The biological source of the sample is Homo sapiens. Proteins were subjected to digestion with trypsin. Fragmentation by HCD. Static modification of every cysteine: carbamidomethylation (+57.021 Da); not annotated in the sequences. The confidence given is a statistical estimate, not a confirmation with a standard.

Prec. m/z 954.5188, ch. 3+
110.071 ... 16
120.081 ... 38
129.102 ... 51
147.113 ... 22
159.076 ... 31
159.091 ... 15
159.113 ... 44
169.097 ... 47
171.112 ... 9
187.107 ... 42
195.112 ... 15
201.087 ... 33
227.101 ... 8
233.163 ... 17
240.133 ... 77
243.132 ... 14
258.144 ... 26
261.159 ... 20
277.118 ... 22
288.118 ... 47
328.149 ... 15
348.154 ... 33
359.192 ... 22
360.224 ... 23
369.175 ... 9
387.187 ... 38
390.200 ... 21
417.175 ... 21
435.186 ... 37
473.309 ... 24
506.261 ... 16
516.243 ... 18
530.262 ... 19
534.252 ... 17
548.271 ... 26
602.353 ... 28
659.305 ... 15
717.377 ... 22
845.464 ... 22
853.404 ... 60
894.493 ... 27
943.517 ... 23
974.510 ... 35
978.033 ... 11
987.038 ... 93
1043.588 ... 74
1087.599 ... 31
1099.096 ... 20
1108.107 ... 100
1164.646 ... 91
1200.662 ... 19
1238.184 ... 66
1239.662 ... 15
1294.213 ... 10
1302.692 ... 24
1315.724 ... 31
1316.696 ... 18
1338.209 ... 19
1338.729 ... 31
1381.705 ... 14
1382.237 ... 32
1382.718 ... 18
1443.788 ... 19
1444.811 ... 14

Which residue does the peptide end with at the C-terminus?
Lysine, symbol K.

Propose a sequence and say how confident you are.
VSAEFLELSVTELKDIIEKDELNVK (prob. 99%)

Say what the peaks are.
120.081 imm F
129.102 y1-H2O
147.113 y1
159.076 internal-SA
159.113 a2
169.097 b2-H2O
187.107 b2
201.087 internal-AE
233.163 internal-FL-CO
240.133 b3-H2O
243.132 internal-LE
258.144 b3
261.159 internal-FL
277.118 internal-EF
288.118 internal-SAE
348.154 internal-AEF
359.192 y6^2+
360.224 y3
369.175 b4-H2O
387.187 b4
390.200 internal-EFL
435.186 internal-SAEF
473.309 y4
506.261 a5
516.243 b5-H2O
534.252 b5
602.353 y5
717.377 y6
845.464 y7
943.517 y16^2+
974.510 y8
978.033 y17-H2O^2+
987.038 y17^2+
1043.588 y18^2+
1087.599 y9
1099.096 y19-H2O^2+
1108.107 y19^2+
1164.646 y20^2+
1200.662 y10
1238.184 y21^2+
1294.213 y22-NH3^2+
1302.692 y22^2+
1315.724 y11
1338.209 y23^2+
1443.788 y12

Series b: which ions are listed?
b2, b3, b4 and b5.

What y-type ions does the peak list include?
y1, y3, y4, y5, y6, y7, y8, y9, y10, y11, y12, y16, y17, y18, y19, y20, y21, y22 and y23.